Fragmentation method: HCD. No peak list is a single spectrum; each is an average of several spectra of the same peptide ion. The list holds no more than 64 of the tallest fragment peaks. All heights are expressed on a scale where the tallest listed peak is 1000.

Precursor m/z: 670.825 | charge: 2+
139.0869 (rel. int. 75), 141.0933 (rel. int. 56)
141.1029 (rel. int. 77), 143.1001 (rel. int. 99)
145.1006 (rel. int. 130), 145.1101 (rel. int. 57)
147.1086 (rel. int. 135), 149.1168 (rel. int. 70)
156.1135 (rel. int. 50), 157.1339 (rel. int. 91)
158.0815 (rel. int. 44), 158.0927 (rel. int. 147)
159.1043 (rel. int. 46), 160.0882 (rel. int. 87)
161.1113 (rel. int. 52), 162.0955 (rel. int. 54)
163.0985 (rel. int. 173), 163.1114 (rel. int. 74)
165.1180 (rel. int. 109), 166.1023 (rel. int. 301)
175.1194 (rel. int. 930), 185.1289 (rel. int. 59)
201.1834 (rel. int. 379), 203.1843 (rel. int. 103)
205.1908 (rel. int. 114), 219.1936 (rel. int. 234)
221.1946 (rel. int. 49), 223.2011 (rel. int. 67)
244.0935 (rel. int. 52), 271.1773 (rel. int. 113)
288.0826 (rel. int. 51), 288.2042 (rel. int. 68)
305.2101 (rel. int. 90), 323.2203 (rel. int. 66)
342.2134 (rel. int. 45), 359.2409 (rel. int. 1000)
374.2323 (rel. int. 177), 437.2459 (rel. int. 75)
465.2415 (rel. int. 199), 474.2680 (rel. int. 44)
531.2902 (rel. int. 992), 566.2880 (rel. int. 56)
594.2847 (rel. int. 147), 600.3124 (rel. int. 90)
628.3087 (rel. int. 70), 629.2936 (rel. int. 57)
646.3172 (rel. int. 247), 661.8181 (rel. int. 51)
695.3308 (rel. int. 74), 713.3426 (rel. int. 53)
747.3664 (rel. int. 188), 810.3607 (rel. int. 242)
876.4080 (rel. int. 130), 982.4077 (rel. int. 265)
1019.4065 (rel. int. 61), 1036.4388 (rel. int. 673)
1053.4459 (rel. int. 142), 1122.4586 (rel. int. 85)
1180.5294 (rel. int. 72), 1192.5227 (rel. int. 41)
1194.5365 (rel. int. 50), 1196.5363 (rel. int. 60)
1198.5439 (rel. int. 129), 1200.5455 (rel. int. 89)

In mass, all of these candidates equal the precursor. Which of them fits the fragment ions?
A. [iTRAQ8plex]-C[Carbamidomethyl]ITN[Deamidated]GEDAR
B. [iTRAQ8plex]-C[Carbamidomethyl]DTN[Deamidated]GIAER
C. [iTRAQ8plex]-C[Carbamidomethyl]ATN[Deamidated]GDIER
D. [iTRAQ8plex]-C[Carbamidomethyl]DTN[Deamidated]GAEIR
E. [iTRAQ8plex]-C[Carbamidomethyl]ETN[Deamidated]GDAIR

Best fit: E
For the b and y ions, the match counts are 3 for A, 3 for B, 3 for C, 5 for D and 14 for E.

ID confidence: 99%
Interpreted peaks: internal AI-CO at 157.1339; y1-NH3 at 158.0927; y1 at 175.1194; internal AI at 185.1289; internal GDA at 244.0935; y2-NH3 at 271.1773; internal N[Deamidated]GD at 288.0826; y2 at 288.2042; whole tag at 305.2101; y3-NH3 at 342.2134; y3 at 359.2409; a1 at 437.2459; b1 at 465.2415; y4 at 474.2680; y5 at 531.2902; a2 at 566.2880; b2 at 594.2847; y6-H2O at 628.3087; y6-NH3 at 629.2936; y6 at 646.3172; prec-H2O++ at 661.8181; b3 at 695.3308; y7 at 747.3664; b4 at 810.3607; y8 at 876.4080; b6 at 982.4077; b7 at 1053.4459